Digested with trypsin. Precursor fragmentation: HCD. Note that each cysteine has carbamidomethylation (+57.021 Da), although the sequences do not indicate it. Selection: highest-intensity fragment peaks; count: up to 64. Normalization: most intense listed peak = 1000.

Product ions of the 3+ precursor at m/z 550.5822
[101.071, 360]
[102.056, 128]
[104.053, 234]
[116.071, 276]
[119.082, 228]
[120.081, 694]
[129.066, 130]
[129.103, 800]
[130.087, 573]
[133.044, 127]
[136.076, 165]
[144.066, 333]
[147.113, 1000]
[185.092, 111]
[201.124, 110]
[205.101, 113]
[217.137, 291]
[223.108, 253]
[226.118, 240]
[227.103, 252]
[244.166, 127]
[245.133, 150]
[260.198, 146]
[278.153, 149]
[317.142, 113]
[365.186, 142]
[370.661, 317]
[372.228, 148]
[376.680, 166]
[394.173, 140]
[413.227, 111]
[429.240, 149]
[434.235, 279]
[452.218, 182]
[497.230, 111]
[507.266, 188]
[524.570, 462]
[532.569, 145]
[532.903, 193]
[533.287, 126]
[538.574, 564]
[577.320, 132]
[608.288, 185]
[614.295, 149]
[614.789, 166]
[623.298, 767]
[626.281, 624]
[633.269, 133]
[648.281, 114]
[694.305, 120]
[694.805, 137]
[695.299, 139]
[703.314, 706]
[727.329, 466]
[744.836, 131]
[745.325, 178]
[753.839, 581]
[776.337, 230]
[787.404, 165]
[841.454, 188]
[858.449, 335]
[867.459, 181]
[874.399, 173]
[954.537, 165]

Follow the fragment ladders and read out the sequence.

With a charge of 3+, the precursor at m/z 550.5822 amounts to 1648.725 Da as a neutral molecule.

In the y series, reading runs from the C-terminus and begins at water plus a proton (19.018):
y1 147.113: +128.095 = K
y2 278.153: +131.040 = M
y3 365.186: +87.033 = S
y4 452.218: +87.032 = S
y6 626.281: +174.063 = a mass that would fit S + S
y7 727.329: +101.048 = T
y8 874.399: +147.070 = F
The whole peptide (MH+) lies 775.33 above the last y ion, matching an unassigned stretch

b series from the N-terminal end, starting value H+ (1.007):
b1 144.066: +143.059 = T with the terminal +42.01
b ion 648.281: +504.215 = an unassigned stretch
b ion 776.337: +128.056 = Q

From these steps alone: [Acetyl]-T<504.215>QFT<174.063>SSMK.

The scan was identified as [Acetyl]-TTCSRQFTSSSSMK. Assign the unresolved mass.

- TC[Carbamidomethyl]SR: calculated 504.211, observed 504.215
- SS: calculated 174.064, observed 174.063
Total: 1648.719 Da calculated, 1648.725 Da from the precursor.

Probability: 99%
Assigned peaks: 101.071 [imm(Q)], 104.053 [imm(M)], 116.071 [a1], 120.081 [imm(F)], 129.103 [y1-H2O], 130.087 [y1-NH3], 133.044 [imm(C(cam))], 144.066 [b1], 147.113 [y1], 227.103 [b2-H2O], 278.153 [y2], 365.186 [y3], 452.218 [y4], 533.287 [internal RQFT], 614.295 [y11-H2O++], 614.789 [y11-NH3++], 623.298 [y11++], 626.281 [y6], 648.281 [b5], 694.305 [y12-H2O++], 694.805 [y12-NH3++], 703.314 [y12++], 727.329 [y7], 744.836 [y13-H2O++], 745.325 [y13-NH3++], 753.839 [y13++], 776.337 [b6], 874.399 [y8]